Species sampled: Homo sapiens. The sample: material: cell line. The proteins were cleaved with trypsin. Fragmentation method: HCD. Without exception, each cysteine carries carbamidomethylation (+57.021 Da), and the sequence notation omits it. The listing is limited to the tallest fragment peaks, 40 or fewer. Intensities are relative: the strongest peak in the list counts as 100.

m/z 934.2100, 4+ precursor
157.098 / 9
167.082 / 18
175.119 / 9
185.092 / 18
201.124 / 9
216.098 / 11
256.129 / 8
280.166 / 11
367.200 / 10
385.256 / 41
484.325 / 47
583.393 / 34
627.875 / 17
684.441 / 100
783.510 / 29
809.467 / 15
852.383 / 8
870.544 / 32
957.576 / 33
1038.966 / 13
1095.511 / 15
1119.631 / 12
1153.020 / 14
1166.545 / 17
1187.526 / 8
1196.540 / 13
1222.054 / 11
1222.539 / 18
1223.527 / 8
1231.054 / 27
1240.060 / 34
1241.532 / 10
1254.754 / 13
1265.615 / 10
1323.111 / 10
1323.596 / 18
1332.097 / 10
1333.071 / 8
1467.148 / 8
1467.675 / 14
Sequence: NTAAEEHVAQGDATLEHSTNLDSSPSLSSVTVVPLR with an M+1 precursor
Est. probability: 90%
Formula: C156H254N46O60
Monoisotopic mass: 3731.8238 Da
Protein: Biorientation of chromosomes in cell division protein 1-like 1 (BOD1L1, Q8NFC6)
Residues: 1258-1293
Organism: Homo sapiens
Peaks accounted for: 684.441 y6, 484.325 y4, 385.256 y3, 1240.060 b24^2, 583.393 y5, 957.576 y9, 870.544 y8, 783.510 y7, 1231.054 b24-H2O^2, 185.092 internal-SP, 1323.596 b26-NH3^2, 167.082 internal-SP-H2O, 627.875 y12^2, 1095.511 b21^2, 1153.020 b22^2, 1254.754 y12, 1038.966 b20^2, 1196.540 b23^2, 216.098 b2, 1332.097 b26^2, 157.098 internal-SP-CO, 175.119 y1, 201.124 internal-SL, 1223.527 b12, 1467.148 b29-NH3^2, 852.383 b8, 1187.526 b23-H2O^2